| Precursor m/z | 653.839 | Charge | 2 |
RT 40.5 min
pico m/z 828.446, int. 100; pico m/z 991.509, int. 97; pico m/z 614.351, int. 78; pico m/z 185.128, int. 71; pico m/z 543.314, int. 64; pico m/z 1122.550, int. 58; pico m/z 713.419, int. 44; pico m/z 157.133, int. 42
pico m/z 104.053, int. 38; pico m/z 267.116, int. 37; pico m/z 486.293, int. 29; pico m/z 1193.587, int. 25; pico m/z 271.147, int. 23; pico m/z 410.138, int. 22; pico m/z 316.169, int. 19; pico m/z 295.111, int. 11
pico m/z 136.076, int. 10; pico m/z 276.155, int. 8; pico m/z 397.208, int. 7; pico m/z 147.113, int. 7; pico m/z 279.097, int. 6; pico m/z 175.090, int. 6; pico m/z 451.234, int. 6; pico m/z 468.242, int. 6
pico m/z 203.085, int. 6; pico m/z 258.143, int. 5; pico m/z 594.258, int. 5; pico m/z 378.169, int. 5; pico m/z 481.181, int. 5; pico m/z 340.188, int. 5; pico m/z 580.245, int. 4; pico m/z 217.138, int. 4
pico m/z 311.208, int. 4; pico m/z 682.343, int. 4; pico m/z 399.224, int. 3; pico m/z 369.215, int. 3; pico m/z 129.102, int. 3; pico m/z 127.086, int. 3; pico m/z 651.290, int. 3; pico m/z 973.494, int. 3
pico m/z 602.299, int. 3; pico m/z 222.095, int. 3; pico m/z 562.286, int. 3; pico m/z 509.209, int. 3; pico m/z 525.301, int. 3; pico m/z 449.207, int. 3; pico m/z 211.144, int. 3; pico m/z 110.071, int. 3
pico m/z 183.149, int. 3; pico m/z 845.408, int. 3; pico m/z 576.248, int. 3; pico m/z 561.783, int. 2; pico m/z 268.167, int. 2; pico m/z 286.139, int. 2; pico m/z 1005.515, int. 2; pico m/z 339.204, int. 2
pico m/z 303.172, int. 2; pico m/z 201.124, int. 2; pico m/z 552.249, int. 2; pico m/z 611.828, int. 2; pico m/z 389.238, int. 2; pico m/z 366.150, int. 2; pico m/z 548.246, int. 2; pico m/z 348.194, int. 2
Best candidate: LAMYDVAGPLEK, confident
Modifications: none | Formula: C59H95N13O18S | Calculated mass: 1305.6639 Da | Matched intensity: 90% | Backbone bonds with an ion: 11 of 11
Peak annotations:
y1 147.11
y2 276.16
y3 389.24
y4 486.29
y5 543.31
y6 614.35
y7 713.42
y8 828.45
y9 991.51
y10 1122.55
y10(2+) 561.78
y11 1193.59
b2 185.13
b3 316.17
b5 594.26
y1-18 129.10
y2-18 258.14
y5-18 525.30
y9-18 973.49
b5-18 576.25
a2 157.13
int. AM-28 175.09
int. PL-28 183.15
int. AM 203.09
int. PL 211.14
int. MY-28 267.12
int. GPL 268.17
int. YD 279.10
int. DVA 286.14
int. MY 295.11
int. AGPL 339.20
int. PLE 340.19
int. AMY 366.15
int. YDV 378.17
int. GPLE 397.21
int. MYD 410.14
int. MYDV 509.21
immonium M 104.05
immonium Y 136.08
y10(2+) isotope 562.29

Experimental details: Recorded for this sample: run type: standard. Dissociation method: HCD. Origin: chemical peptide synthesis.